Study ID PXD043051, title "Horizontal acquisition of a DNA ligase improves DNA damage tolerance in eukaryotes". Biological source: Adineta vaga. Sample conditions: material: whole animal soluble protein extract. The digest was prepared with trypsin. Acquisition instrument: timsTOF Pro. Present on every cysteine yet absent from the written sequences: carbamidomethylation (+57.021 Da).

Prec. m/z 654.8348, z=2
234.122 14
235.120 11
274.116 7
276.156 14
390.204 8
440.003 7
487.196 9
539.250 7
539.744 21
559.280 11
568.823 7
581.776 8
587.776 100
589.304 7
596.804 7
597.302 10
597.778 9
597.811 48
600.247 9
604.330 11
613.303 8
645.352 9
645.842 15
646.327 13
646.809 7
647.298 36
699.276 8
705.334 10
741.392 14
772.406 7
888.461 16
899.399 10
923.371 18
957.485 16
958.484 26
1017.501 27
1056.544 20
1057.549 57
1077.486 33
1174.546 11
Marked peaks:
  1017.501 y8
  888.461 y7
  276.156 y2
  741.392 y6
  646.327 p-NH3^2
  604.330 y5
  705.334 b5
  581.776 b9^2
  390.204 y3
Candidate sequences:
* YKEFHTLNEK (0.99)
Chemical formula: C60H89N15O18
Monoisotopic mass: 1307.6510 Da
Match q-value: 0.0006
Observed mass: 1307.655 Da
Residues the ladder does not order: Y1-K2, T6-L7